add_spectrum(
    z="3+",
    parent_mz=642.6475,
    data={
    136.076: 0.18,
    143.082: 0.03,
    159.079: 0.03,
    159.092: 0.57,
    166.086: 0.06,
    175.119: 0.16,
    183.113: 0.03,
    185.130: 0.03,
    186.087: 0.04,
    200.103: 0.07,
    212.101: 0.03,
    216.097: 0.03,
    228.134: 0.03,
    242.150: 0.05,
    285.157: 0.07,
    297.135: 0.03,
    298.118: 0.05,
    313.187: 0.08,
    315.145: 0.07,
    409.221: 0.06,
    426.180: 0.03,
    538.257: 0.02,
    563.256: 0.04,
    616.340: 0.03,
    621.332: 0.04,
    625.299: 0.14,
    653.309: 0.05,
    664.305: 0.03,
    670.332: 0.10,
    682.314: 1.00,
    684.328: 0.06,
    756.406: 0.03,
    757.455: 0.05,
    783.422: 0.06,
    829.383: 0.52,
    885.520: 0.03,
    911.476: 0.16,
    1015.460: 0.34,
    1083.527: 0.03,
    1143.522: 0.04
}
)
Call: VGQWQALQWFGSEAYR
How sure: very high, 99%
Mass error: -0.7 ppm; Intensity explained: 87%; Bond coverage: 10 of 15; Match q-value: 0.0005; Order taken from the database: V1-Q3, W4-A6, A14-Y15
Annotation: imm. Y = 136.076, imm. W = 159.092, y1 = 175.119, internal AL = 185.130, internal GQ = 186.087, internal QA = 200.103, internal LQ = 242.150, b3 = 285.157, internal QAL = 313.187, internal QW = 315.145, y3 = 409.221, y4 = 538.257, y9-H2O++ = 563.256, y5 = 625.299, b6-NH3 = 653.309, y6-H2O = 664.305, b6 = 670.332, y6 = 682.314, b7 = 783.422, y7 = 829.383, b8 = 911.476, y8 = 1015.460, y9 = 1143.522

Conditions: Species sampled: Pseudomonas aeruginosa BWHPSA046. Sample conditions: strain: PAO1; material: total cell lysate; extract: streptavidin enrichment of desthiobiotin-clicked proteins. The enzyme used for digestion was trypsin. Acquisition instrument: Q Exactive Plus. Processing: isotope clusters collapsed and converted to charge 1; other peaks left as measured.